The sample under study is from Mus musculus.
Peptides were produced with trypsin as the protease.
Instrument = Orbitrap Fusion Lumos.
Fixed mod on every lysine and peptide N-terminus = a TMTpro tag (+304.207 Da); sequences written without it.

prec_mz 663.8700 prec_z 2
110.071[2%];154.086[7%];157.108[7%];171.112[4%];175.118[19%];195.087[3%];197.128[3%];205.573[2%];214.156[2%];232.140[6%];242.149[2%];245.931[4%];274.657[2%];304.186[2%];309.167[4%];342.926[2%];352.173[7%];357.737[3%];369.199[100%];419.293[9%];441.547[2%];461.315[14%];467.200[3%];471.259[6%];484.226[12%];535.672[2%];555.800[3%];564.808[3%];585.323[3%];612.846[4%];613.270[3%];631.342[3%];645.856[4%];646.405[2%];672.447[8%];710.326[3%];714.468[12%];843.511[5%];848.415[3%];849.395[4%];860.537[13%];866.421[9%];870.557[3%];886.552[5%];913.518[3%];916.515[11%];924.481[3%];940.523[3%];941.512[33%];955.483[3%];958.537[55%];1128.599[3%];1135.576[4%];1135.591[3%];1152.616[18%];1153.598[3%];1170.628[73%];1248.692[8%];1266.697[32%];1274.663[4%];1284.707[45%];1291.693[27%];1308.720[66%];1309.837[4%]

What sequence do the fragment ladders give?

Precursor at m/z 663.8700 and 2+, hence neutral mass 1325.725 Da.

In the y series, reading runs from the C-terminus and begins at water plus a proton (19.018):
y1 175.118: +156.100 = R
y2 232.140: +57.022 = G
y3 369.199: +137.059 = H
y4 484.226: +115.027 = D
y5 613.270: +129.044 = E
y7 866.421: +253.151 = perhaps P + R (order unknown)
The gap from the last y ion to the whole peptide (MH+) is 460.31, which corresponds to R with the terminal +304.21

The b-ion series, read from the N-terminus, with a start of 1.007 (one proton):
b1 461.315: +460.308 = R with the terminal +304.21
b3 714.468: +253.153 = perhaps P + R (order unknown)
b4 843.511: +129.043 = E
b5 958.537: +115.026 = D
b7 1152.616: +194.079 = perhaps G + H (order unknown)
Remaining mass between the last b ion and MH+ - H2O: 156.11 = R

What the steps support is R(253.153 Da)EDHGR; they leave the rest open.

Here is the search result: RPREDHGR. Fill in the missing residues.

253.153: PR, 253.154 by calculation
Whole peptide: calculated 1325.724 Da, measured 1325.725.

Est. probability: 99%
Annotation:
- immonium H, 110.071
- y(1)-H2O, 157.108
- y(1), 175.118
- internal HG, 195.087
- y(2), 232.140
- y(3)-NH3, 352.173
- y(3), 369.199
- b(1), 461.315
- y(4)-NH3, 467.200
- b(5)-NH3++, 471.259
- y(4), 484.226
- y(5), 613.270
- b(3), 714.468
- b(4), 843.511
- y(7)-H2O, 848.415
- y(7)-NH3, 849.395
- y(7), 866.421
- b(5)-H2O, 940.523
- b(5)-NH3, 941.512
- b(5), 958.537
- b(7)-NH3, 1135.591
- b(7), 1152.616